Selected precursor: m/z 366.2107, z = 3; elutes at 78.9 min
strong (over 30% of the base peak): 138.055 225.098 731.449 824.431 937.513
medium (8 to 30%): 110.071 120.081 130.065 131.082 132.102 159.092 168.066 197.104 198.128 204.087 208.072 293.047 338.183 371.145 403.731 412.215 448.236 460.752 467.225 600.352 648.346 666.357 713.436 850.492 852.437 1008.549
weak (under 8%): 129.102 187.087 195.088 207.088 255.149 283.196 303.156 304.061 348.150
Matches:
1) SHLEKAWLI: almost certain, 99%
Calculated monoisotopic mass: 1095.6077 Da | Error: +2.4 ppm | Intensity explained: 31% | Bond coverage: 6 of 8 | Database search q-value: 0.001 | Species: Homo sapiens | Neutral mass: 1095.610 Da | Stretches of unproven order: S1-H2, K5-A6
Assignments:
110.071	immonium H
132.102	y1
159.092	immonium W
197.104	a2
207.088	b2-H2O
225.098	b2
338.183	b3
467.225	b4
648.346	b6-H2O
666.357	b6
852.437	b7

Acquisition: Taxon: Homo sapiens. The sample: material: primary tumor tissue (colon); clinical group: colorectal adenocarcinoma; extract: HLA class I peptides (W6/32 immunoprecipitation). The analysis was done without digesting the sample with a protease. Instrument used: Orbitrap Ascend.